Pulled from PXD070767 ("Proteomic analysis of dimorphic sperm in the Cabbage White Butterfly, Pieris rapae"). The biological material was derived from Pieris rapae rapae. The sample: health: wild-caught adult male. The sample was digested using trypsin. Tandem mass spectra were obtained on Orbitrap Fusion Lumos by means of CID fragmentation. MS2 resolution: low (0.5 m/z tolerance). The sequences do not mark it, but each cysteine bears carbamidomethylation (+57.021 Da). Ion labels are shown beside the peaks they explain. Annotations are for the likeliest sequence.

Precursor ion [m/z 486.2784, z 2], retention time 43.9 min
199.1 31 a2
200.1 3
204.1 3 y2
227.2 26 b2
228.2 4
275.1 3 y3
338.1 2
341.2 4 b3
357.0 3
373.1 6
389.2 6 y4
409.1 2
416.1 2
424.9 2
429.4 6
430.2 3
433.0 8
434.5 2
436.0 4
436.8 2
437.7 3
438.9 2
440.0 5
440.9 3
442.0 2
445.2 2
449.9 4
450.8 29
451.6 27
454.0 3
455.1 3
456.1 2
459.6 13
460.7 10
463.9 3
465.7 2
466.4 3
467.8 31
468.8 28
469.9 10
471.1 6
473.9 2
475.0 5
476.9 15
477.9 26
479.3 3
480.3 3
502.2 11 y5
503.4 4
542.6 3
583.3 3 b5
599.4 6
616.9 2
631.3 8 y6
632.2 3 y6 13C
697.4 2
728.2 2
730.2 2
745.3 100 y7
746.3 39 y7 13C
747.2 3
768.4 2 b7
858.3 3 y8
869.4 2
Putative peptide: IINELNAGK
P(correct): 0.99
PTMs: none | Calculated monoisotopic mass: 970.5447 Da | Precursor error: -2.6 ppm | Neutral mass: 970.542 Da